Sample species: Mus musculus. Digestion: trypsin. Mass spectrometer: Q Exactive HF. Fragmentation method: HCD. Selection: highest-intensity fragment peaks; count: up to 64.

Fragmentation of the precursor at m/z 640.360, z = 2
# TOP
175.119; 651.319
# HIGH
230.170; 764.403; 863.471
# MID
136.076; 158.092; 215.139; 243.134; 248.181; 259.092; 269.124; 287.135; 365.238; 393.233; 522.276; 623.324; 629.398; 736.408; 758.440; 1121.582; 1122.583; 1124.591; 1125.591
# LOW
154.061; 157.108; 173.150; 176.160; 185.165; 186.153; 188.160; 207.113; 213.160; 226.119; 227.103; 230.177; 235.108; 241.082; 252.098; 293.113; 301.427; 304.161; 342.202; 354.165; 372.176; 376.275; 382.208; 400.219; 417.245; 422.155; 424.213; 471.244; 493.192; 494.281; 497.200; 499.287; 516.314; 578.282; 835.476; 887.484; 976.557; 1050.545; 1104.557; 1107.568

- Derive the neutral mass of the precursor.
  That works out to 1278.705 Da: (m/z − 1.00728) × 2.

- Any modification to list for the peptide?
  Yes, namely a TMT 6/10/11-plex tag on the N-terminus.

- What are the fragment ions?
  175.119: y1 +R; 304.161: y2 +E; 417.245: y3 +L; 516.314: y4 +V; 629.398: y5 +I; 758.440: y6 +E; 887.484: y7 +E; 393.233: b1 +(tmt)-Y; 522.276: b2 +E; 651.319: b3 +E; 764.403: b4 +I; 863.471: b5 +V; 976.557: b6 +L; 157.108: y1-H2O; 158.092: y1-NH3; 287.135: y2-NH3; 400.219: y3-NH3; 499.287: y4-NH3; 365.238: a1; 494.281: a2; 623.324: a3; 736.408: a4; 835.476: a5; 185.165: int. IV-CO; 213.160: int. IV; 215.139: int. EI-CO; 241.082: int. EE-H2O; 243.134: int. EI; 259.092: int. EE; 342.202: int. EIV; 354.165: int. EEI-H2O; 372.176: int. EEI; 471.244: int. EEIV; 136.076: immonium Y; 230.170: intact tag

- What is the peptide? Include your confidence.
  1. (tmt)-YEEIVLER (99%)

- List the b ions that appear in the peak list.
  b1, b2, b3, b4, b5 and b6.